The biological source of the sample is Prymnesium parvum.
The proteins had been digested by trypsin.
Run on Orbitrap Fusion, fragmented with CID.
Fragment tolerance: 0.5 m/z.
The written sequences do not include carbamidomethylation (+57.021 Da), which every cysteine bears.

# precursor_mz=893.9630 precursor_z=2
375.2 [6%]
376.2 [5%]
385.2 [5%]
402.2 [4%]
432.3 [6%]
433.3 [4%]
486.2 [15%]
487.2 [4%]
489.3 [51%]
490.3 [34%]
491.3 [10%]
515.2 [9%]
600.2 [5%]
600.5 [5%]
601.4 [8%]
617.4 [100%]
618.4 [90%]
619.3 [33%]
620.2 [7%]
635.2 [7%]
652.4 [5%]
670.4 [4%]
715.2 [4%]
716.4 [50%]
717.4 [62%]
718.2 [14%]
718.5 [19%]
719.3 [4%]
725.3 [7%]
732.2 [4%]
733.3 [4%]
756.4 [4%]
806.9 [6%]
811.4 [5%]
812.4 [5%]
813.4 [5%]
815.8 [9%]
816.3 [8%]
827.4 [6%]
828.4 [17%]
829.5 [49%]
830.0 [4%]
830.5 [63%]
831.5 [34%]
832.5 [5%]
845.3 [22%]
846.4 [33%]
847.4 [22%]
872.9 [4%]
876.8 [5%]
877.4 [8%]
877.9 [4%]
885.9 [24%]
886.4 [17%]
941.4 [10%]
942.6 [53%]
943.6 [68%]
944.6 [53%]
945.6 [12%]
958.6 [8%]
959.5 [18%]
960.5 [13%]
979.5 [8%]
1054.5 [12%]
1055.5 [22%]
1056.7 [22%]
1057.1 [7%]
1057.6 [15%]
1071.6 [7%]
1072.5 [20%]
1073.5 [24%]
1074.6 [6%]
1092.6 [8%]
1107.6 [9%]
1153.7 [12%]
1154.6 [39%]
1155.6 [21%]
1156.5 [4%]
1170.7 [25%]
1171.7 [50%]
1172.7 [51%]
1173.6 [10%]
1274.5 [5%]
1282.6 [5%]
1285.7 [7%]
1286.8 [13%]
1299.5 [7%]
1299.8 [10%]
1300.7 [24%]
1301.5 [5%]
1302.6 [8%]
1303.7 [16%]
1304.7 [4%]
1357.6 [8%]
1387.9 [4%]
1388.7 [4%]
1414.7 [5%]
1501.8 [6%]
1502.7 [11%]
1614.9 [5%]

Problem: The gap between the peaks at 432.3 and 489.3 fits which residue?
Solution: gap=57.0; residue=glycine (G); residue mass=57.0

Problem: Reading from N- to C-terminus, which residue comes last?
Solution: Arginine [R].

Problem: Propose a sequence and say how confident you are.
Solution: {"SAQDTDNILLVQGGSLR": "99%"}

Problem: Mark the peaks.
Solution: 375.2 y3, 385.2 b4-NH3, 402.2 b4, 432.3 y4, 486.2 b5-NH3, 487.2 b5-NH3 M+1, 489.3 y5, 601.4 b6-NH3, 617.4 y6, 715.2 b7-NH3, 716.4 y7, 732.2 b7, 812.4 y8-NH3, 827.4 b8-H2O, 828.4 b8-NH3, 829.5 y8, 845.3 b8, 885.9 parent-NH3^2, 941.4 b9-NH3, 942.6 y9, 958.6 b9, 1054.5 b10-NH3, 1055.5 y10, 1071.6 b10, 1170.7 b11

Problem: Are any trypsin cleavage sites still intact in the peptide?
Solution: There are none.

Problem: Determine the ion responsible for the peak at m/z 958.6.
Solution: The signal at m/z 958.6 corresponds to b9, namely the first 9 residues (SAQDTDNIL), charge 1+.

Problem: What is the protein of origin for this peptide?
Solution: Uncharacterized protein (AB1Y20_003877, A0AB34J7X5), residues 56 to 72.